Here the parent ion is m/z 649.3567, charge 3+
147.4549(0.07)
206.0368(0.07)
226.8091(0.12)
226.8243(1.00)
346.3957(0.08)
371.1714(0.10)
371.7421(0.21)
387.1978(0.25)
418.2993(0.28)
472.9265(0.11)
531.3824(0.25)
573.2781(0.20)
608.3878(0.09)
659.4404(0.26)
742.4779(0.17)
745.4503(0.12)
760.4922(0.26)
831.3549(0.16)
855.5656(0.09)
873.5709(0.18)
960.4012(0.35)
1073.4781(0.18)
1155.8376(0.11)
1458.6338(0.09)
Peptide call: (tmtpro)-LLQTLIEEEWPDR
Conf.: 99%
Runners-up: none in contention
Matched intensity: 55%
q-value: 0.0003
Measured neutral mass: 1945.048 Da
Residues whose order the peaks leave open: P11-R13
Peaks accounted for: 960.4012 y7; 418.2993 b1; 760.4922 b4; 659.4404 b3; 387.1978 y3; 531.3824 b2; 573.2781 y4; 873.5709 b5; 1073.4781 y8; 742.4779 b4-18; 831.3549 y6; 855.5656 b5-18

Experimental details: Digest: trypsin. Acquisition instrument: Orbitrap Fusion Lumos.